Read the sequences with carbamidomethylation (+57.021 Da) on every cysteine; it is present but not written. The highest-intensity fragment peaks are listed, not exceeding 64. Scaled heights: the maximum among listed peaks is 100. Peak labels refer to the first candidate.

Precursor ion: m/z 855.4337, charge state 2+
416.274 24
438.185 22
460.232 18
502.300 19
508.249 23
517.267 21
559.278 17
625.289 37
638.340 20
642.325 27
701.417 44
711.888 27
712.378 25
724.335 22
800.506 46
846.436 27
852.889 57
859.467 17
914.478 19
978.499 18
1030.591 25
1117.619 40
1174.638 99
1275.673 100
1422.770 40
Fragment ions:
mz,ion
701.417,y6
800.506,y7
1030.591,y9
1117.619,y10
1174.638,y11
1275.673,y12
638.340,y12 2+
1422.770,y13
711.888,y13 2+
846.436,prec-H2O 2+
Best match: GVMFTGSTEVATLLQR
Assignment confidence: probable
Chemical formula: C74H124N20O24S
Monoisotopic mass: 1708.8818 Da
Precursor error: -16.9 ppm
Bond coverage: 7 of 15
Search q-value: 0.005
Precursor neutral mass: 1708.853 Da
Order taken from the database: G1-M3, T8-E9, A11-R16

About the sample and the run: Peptides were generated by digestion with trypsin.